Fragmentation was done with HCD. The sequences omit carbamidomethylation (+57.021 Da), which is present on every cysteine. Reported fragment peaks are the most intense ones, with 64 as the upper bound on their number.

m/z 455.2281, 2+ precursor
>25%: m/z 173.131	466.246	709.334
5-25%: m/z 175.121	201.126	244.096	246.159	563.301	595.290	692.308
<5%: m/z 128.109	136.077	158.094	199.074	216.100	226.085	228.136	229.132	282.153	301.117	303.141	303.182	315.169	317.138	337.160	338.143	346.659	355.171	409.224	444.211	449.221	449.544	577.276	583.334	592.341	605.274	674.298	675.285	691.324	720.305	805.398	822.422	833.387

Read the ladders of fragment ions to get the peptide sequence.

The precursor's neutral mass is 908.442 Da, given m/z 455.2281 and charge 2+.

y series from the C-terminal end, starting value H2O + H+ (19.018):
y1 175.121: +156.103 = R
y2 246.159: +71.038 = A
y3 409.224: +163.065 = Y
y4 466.246: +57.022 = G
y5 595.290: +129.044 = E
y6 709.334: +114.044 = N
y7 822.422: +113.088 = L/I
Difference between MH+ and the last y ion: 87.03 = S

Take a proton (1.007) as the start and read the b series from the N-terminus:
b2 201.126: +200.119 = perhaps L/I + S, or T + V (order unknown)
b3 315.169: +114.043 = N
b4 444.211: +129.042 = E

Match: SLNEGYAR, calculated mass 908.435 Da. The ladders do not distinguish L from I.

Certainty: secure
Marked peaks:
m/z 709.334: y6
m/z 173.131: a2
m/z 466.246: y4
m/z 595.290: y5
m/z 692.308: y6-NH3
m/z 201.126: b2
m/z 175.121: y1
m/z 246.159: y2
m/z 244.096: internal NE
m/z 409.224: y3
m/z 226.085: internal NE-H2O
m/z 216.100: internal NE-CO
m/z 577.276: y5-H2O
m/z 315.169: b3
m/z 229.132: y2-NH3
m/z 136.077: Imm-Y
m/z 691.324: y6-H2O
m/z 346.659: y6-NH3(2+)
m/z 301.117: internal NEG
m/z 355.171: y6(2+)
m/z 449.221: y4-NH3
m/z 805.398: y7-NH3
m/z 228.136: internal LN
m/z 158.094: y1-NH3
m/z 444.211: b4
m/z 822.422: y7